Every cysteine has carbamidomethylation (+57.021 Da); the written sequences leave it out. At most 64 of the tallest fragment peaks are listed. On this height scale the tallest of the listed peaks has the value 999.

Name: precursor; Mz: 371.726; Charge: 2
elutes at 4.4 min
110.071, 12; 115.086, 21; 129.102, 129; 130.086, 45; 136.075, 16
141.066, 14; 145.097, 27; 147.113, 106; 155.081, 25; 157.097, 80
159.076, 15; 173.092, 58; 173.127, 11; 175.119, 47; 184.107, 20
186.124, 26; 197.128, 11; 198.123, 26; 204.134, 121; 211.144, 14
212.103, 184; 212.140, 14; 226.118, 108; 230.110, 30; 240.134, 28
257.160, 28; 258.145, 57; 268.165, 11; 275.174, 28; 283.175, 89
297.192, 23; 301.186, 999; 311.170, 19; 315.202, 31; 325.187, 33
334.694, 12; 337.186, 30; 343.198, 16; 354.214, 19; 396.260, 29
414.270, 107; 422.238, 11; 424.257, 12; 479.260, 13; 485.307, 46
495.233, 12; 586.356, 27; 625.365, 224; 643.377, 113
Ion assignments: y1 147.113; y2 204.134; y3 301.186; y4 414.270; y5 485.307; y6 586.356; y7 643.377; b2 157.097; b3 258.145; y1-NH3 130.086; y2-H2O 186.124; y3-H2O 283.175; y4-H2O 396.260; y7-H2O 625.365; b3-H2O 240.134; b4-H2O 311.170; b5-H2O 424.257; a2 129.102; GT-H2O internal 141.066; TA-CO internal 145.097; PG internal 155.081; GT internal 159.076; TA internal 173.092; LP internal 211.144; LPG internal 268.165; GTAL internal 343.198
Shortlist:
1) VGTALPGK (firm, 99%)
Modified residues: none
Elemental formula: C33H59N9O10
Calculated monoisotopic mass: 741.4385 Da
Bonds covered: 7 of 7
Order taken from the database: none

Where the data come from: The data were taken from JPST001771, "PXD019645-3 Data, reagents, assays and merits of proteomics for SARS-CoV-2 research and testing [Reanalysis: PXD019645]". Digestion protease: trypsin. Instrument for these spectra: Orbitrap Fusion Lumos.